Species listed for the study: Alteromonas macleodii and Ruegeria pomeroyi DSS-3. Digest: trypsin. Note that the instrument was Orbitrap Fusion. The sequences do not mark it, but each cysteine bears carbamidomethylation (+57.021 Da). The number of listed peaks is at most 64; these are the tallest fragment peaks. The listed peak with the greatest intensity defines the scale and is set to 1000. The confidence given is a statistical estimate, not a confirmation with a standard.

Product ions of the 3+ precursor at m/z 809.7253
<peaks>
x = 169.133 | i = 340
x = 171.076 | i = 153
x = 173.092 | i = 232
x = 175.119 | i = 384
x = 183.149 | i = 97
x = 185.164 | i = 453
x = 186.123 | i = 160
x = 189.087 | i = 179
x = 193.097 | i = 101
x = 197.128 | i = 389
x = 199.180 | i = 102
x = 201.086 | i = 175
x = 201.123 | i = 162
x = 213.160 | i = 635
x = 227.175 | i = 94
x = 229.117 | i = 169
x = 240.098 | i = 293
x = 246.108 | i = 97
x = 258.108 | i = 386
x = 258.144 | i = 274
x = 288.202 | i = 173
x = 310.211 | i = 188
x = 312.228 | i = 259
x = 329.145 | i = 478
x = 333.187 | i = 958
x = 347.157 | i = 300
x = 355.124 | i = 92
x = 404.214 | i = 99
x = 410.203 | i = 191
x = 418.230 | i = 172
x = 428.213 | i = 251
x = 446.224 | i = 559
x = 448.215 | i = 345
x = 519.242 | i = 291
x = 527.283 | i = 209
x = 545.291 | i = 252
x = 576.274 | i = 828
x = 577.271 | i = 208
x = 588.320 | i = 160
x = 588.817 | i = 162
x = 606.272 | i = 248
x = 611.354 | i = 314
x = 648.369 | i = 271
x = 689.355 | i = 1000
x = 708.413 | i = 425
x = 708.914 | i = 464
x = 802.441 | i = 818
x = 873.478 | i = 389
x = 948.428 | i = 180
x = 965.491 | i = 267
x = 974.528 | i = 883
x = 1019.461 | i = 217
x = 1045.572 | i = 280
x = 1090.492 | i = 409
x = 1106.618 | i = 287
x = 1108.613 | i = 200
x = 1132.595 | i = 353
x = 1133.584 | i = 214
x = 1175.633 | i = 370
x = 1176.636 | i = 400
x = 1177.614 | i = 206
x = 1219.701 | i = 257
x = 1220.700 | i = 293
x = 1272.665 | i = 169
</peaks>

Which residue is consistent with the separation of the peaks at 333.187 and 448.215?
A residue mass of 115.027, that of aspartate (D), matches the observed gap of 115.028.

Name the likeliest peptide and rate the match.
TSSAVVGYEQDGTSATALLQDGTR (firm)

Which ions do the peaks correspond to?
689.355 is y6; 333.187 is y3; 974.528 is y9; 576.274 is y5; 802.441 is y7; 446.224 is b5; 329.145 is b4-H2O; 873.478 is y8; 258.108 is b3-H2O; 175.119 is y1; 1132.595 is y11; 448.215 is y4; 347.157 is b4; 1045.572 is y10; 258.144 is internal SAV; 545.291 is b6; 428.213 is b5-H2O; 173.092 is internal AT; 527.283 is b6-H2O; 189.087 is b2; 418.230 is a5; 1272.665 is y13-H2O; 171.076 is b2-H2O; 199.180 is internal LL-CO; 246.108 is internal SSA; 227.175 is internal LL

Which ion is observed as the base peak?
m/z 689.355 is labelled y6, which refers to the last 6 residues (LQDGTR), charge 1+.

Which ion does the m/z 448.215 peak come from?
Peak m/z 448.215 -> y4: the last 4 residues (DGTR), charge 1+.

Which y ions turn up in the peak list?
y1, y3, y4, y5, y6, y7, y8, y9, y10 and y11.